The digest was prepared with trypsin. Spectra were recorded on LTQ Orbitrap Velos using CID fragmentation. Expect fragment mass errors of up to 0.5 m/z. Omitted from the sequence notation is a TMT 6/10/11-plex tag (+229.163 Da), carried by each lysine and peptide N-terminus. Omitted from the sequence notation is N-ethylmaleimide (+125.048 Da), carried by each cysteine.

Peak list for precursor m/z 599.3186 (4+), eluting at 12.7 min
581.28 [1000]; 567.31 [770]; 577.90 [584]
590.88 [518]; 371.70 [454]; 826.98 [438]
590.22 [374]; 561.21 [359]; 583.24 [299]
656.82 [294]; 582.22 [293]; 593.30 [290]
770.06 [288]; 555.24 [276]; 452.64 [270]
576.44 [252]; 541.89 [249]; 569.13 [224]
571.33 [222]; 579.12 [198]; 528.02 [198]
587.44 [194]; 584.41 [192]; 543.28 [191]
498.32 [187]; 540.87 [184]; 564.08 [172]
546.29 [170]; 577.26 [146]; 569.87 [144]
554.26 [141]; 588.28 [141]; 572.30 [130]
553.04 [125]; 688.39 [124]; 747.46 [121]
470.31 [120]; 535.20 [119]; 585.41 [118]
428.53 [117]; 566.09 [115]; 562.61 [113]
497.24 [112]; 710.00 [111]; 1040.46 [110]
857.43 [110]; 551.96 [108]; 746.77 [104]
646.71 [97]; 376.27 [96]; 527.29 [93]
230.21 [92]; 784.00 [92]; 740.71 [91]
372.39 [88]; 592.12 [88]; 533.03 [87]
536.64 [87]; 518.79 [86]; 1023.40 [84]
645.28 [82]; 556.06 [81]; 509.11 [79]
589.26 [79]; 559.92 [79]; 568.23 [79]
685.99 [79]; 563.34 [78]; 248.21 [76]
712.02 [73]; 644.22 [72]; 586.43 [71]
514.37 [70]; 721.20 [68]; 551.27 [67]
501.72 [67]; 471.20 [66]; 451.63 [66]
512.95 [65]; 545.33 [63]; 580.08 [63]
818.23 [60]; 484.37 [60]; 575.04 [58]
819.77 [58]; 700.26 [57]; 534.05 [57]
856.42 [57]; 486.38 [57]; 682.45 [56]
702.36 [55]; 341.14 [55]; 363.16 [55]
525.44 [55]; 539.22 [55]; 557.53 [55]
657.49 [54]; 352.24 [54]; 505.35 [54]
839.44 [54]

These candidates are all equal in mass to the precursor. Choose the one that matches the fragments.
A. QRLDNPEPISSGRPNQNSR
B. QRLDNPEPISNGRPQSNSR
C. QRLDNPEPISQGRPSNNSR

Option B: QRLDNPEPISNGRPQSNSR.

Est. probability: 99%
Ions assigned:
  371.70 b4++
  376.27 y3
  486.38 a2
  514.37 b2
  541.89 b7++
  551.96 y10++ or y15+++
  590.22 y16+++ or b8++
  656.82 y12++
  688.39 y6
  747.46 b11++
  770.06 y14++
  826.98 y15++
  839.44 b5-NH3
  856.42 b5